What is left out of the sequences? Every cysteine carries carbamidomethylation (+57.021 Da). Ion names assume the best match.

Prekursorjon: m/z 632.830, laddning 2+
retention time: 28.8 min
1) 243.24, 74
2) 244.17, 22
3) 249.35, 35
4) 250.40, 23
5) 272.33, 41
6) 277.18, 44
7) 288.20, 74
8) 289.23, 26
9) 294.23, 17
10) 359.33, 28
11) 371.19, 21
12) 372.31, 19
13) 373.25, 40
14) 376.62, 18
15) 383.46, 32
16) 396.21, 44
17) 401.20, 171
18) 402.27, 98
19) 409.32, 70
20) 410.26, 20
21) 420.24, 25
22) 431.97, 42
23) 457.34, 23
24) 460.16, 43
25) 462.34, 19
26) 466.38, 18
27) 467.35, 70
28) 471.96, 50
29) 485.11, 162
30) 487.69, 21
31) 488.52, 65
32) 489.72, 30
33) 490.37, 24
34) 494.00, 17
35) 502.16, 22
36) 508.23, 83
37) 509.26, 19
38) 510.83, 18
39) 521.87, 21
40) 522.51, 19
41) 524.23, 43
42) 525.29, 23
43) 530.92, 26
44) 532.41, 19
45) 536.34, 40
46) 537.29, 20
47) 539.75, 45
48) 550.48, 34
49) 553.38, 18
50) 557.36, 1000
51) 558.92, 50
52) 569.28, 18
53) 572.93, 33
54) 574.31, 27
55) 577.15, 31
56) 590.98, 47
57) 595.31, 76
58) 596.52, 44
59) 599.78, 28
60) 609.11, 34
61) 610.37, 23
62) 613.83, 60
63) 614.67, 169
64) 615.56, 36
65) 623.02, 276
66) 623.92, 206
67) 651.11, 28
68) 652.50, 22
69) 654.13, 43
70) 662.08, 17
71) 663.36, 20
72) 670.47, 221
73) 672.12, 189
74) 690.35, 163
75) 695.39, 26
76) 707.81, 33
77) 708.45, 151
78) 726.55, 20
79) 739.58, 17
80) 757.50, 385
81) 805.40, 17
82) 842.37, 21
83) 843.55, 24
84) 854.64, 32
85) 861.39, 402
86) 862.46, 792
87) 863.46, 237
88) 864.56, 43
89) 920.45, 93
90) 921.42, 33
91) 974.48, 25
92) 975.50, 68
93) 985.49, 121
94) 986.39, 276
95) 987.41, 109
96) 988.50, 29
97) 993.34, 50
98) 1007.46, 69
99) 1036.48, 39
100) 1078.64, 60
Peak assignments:
272.33 y2
359.33 y3
490.37 b5-H2O
508.23 b5
509.26 b5 M+1
557.36 y5
595.31 b6
652.50 y6-H2O
670.47 y6
690.35 b7-H2O
708.45 b7
757.50 y7
920.45 y8
921.42 y8 M+1
975.50 b10-H2O
1078.64 y10
Likeliest peptide: VSASYSLPTSPR
Estimated probability: 99%
Calculated monoisotopic mass: 1263.6459 Da
Intensity explained: 31%
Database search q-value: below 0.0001
Observed mass: 1263.645 Da
Residues whose order the peaks leave open: V1-S2, A3-S4, P8-T9, P11-R12

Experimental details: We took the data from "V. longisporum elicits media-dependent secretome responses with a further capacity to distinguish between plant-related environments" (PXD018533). The biological material was derived from Verticillium longisporum. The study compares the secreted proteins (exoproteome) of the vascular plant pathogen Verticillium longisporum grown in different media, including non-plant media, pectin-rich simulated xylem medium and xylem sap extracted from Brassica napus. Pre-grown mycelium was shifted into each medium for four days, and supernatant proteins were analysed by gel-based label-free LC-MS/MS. Digested with trypsin. Precursors were fragmented using CID; instrument: LTQ Orbitrap Velos. Fragments were measured at unit resolution, so match them within 0.5 m/z.